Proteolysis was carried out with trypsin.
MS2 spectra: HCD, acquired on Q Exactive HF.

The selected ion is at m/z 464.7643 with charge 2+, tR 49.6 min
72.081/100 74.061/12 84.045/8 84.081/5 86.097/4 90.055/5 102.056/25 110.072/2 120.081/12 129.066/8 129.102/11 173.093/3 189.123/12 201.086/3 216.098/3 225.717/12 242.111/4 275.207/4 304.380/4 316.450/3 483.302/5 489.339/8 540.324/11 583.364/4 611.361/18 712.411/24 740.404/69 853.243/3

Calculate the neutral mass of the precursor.
Neutral mass: 927.514 Da; formula: (m/z − 1.00728) × 2.

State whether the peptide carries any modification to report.
No, none to report.

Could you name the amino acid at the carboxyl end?
Alanine, symbol A.

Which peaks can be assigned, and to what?
90.055  y1
189.123  y2
483.302  b4
540.324  b5
611.361  b6
740.404  b7
583.364  a6
712.411  a7
129.066  internal-GA
173.093  internal-AE-28
201.086  internal-AE
72.081  imm V
84.045  imm E-18
86.097  imm L/I
102.056  imm E

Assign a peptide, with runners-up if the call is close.
RNLVGAEVA
How sure: almost certain

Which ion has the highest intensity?
m/z 72.081: imm V, the immonium ion of valine.

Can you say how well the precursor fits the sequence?
theoretical_mz=464.7642; error=+0.3 ppm.

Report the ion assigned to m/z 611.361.
m/z 611.361 is identified as b6, representing the first 6 residues (RNLVGA), charge 1+.